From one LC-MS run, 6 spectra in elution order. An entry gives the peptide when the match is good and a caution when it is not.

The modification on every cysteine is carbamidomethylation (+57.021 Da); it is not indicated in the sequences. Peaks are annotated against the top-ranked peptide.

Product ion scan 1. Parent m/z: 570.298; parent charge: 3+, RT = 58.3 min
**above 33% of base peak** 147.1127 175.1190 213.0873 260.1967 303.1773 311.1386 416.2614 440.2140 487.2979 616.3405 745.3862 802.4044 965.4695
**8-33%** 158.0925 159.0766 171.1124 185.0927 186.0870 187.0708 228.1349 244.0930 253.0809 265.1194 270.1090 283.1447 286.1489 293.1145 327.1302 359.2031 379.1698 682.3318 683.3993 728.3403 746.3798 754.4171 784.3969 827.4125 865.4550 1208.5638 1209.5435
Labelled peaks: 147.1127 [y1] | 683.3993 [y7] | 754.4171 [y8] | 186.0870 [b2] | 283.1447 [b5^2] | 728.3403 [b6] | 827.4125 [b7] | 746.3798 [b14^2] | 865.4550 [y9-NH3] | 158.0925 [a2]
Candidate: NAIHT(+27.99)YVQAGSHIAAK
Certainty: very weak
Measured neutral mass: 1707.872 Da

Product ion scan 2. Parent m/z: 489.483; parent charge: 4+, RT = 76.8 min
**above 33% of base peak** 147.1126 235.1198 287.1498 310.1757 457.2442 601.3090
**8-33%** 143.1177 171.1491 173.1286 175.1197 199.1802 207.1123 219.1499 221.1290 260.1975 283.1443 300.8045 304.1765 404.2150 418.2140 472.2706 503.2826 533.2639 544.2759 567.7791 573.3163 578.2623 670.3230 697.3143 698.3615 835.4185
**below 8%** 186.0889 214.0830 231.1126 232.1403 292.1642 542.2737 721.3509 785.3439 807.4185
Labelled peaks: 147.1126 [y1] | 310.1757 [y2] | 457.2442 [y3] | 544.2759 [y4] | 670.3230 [y6] | 785.3439 [y7] | 304.1765 [b2] | 472.2706 [b4] | 601.3090 [b5] | 698.3615 [b6] | 835.4185 [b7] | 418.2140 [b7^2] | 542.2737 [b9^2] | 292.1642 [y2-H2O] | 287.1498 [b2-NH3] | 533.2639 [b9-H2O^2] | 697.3143 [b13-H2O^2] | 573.3163 [a5] | 214.0830 [int GS(-18.01)S] | 235.1198 [int PH]
Candidate: FRPAEPHFTSDGS(-18.01)SFYK
Certainty: moderate
Other possibilities: FRPAEPHFTSD(-18.01)GSSFYK, very weak
Localization is not certain.
Measured neutral mass: 1953.903 Da

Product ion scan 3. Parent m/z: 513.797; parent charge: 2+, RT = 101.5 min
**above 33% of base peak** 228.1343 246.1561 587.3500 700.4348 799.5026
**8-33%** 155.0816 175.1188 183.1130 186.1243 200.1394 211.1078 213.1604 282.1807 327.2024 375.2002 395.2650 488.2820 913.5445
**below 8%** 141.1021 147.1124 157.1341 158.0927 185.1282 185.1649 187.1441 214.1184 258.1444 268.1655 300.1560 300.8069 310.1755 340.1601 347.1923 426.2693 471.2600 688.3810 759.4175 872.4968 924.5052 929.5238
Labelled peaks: 147.1124 [y1] | 347.1923 [y3] | 688.3810 [y6] | 759.4175 [y7] | 872.4968 [y8] | 929.5238 [y9] | 155.0816 [b2] | 268.1655 [b3] | 258.1444 [y2-H2O]
Candidate: PGLADLIAEK
Certainty: strong
Monoisotopic mass: 1025.5757 Da
Measured neutral mass: 1025.579 Da
Cleavage: one end was not made by the enzyme

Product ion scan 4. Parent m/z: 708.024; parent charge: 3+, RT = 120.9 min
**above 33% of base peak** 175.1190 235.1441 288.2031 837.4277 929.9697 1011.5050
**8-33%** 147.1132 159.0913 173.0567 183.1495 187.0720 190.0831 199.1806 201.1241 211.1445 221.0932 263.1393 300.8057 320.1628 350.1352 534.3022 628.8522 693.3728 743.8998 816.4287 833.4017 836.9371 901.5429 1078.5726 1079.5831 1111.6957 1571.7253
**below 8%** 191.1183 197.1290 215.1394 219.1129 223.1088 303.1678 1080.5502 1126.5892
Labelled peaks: 175.1190 [y1] | 288.2031 [y2] | 816.4287 [y6] | 628.8522 [y10^2] | 693.3728 [y11^2] | 743.8998 [y12^2] | 836.9371 [y13^2] | 929.9697 [y15^2] | 1011.5050 [y16^2] | 263.1393 [b2] | 320.1628 [b3] | 1126.5892 [y9-NH3] | 235.1441 [a2] | 187.0720 [int GE] | 221.0932 [int YG] | 350.1352 [int YGE] | 159.0913 [Imm-W]
Candidate: VYGEWTELLVDRENEIR via the M+1 peak
Certainty: very strong
Monoisotopic mass: 2120.0538 Da
Measured neutral mass: 2121.050 Da (M+1 peak)

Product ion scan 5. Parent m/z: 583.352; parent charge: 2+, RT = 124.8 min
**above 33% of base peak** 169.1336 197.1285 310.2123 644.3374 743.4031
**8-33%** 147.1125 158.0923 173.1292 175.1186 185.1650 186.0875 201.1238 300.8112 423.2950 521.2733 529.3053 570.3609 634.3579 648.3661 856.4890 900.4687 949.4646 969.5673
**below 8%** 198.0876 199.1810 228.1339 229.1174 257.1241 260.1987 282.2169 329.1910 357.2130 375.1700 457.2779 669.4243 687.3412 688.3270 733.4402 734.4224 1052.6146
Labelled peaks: 175.1186 [y1] | 329.1910 [y3] | 529.3053 [y5] | 644.3374 [y6] | 743.4031 [y7] | 856.4890 [y8] | 969.5673 [y9] | 197.1285 [b2] | 310.2123 [b3] | 423.2950 [b4] | 158.0923 [y1-NH3] | 169.1336 [a2] | 282.2169 [a3] | 173.1292 [int TV-CO] | 201.1238 [int TV]
Candidate: (+26.02)-LGLLVDTVGPR
Certainty: moderate
Measured neutral mass: 1164.689 Da

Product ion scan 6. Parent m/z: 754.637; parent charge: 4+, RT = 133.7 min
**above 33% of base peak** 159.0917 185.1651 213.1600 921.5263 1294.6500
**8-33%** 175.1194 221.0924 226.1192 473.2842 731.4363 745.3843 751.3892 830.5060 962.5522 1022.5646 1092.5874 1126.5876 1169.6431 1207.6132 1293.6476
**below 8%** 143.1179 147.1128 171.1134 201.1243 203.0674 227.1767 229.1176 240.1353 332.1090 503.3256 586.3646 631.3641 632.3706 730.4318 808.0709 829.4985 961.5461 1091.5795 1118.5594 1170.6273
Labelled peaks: 175.1194 [y1] | 473.2842 [y4] | 586.3646 [y5] | 921.5263 [y8] | 1022.5646 [y9] | 1169.6431 [y10] | 1126.5876 [y20^2] | 751.3892 [y20^3] | 221.0924 [b2] | 159.0917 [Imm-W]
Candidate: YGLGSVWPGSSLHTQFQFTPTHLGLQR via the M+1 peak
Certainty: strong
Monoisotopic mass: 3013.5199 Da
Measured neutral mass: 3014.519 Da (M+1 peak)

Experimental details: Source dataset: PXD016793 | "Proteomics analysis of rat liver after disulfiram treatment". Sample origin: Rattus norvegicus. The sample: strain: Sprague-Dawley; material: liver; treatment: disulfiram; dose: 100 mg/kg body weight; medium: standard diet; time: 12 weeks. Enzymatic digestion was performed using trypsin. The instrument in this experiment was Q Exactive; ions were fragmented by HCD.